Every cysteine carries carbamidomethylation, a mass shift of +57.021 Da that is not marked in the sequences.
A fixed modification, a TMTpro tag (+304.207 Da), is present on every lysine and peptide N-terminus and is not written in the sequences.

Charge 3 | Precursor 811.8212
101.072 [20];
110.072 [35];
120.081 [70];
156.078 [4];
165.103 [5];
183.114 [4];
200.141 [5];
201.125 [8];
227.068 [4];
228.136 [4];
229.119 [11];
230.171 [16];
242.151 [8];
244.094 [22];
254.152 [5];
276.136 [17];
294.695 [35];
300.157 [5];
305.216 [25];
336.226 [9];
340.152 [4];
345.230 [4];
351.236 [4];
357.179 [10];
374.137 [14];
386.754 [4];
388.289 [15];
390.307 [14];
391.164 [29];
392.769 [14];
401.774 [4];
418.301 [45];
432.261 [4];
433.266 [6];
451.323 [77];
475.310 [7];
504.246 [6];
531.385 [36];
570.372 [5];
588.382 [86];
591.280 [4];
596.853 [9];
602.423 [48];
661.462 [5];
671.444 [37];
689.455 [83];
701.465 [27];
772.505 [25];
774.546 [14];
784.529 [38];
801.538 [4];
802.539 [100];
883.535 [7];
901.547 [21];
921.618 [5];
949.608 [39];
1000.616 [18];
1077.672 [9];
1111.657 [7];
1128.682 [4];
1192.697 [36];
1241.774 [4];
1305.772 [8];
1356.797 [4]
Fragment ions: y1 +K 451.323, y2 +H 588.382, y2++ 294.695, y3 +L 701.465, y3++ 351.236, y4 +A 772.505, y4++ 386.754, y5 +E 901.547, y6 +V 1000.616, y7 +Q 1128.682, y9 +DL 1356.797, b1 +L 418.301, b2 +L 531.385, b3 +A 602.423, b4 +S 689.455, b5 +L 802.539, b6 +F 949.608, b7 +Q 1077.672, b8 +D 1192.697, b9 +L 1305.772, y2-H2O 570.372, y5-H2O 883.535, y7-NH3 1111.657, b4-H2O 671.444, b5-H2O 784.529, a1 390.307, a4 661.462, a5 774.546, a6 921.618, internal SL-H2O 183.114, internal QV-CO 200.141, internal SL 201.125, internal QV 228.136, internal DL 229.119, internal LQ 242.151, internal QD 244.094, internal FQ 276.136, internal VEA 300.157, internal QDL 357.179, internal FQD 391.164, internal LFQD 504.246, imm Q 101.072, imm H 110.072, imm F 120.081, intact tag 305.216
Sequence: LLASLFQDLQVEALHK (confidence 0.99)
PTMs: only the fixed ones | Calculated monoisotopic mass: 2432.4288 Da | Intensity explained: 89% | Taxon: Mus musculus | Precursor neutral mass: 2432.442 Da

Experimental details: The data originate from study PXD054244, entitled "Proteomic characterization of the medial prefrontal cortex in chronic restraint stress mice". The sample material stems from Mus musculus. Sample conditions: material: medial prefrontal cortex. The protease here was trypsin. The mass spectrometer was Orbitrap Fusion Lumos.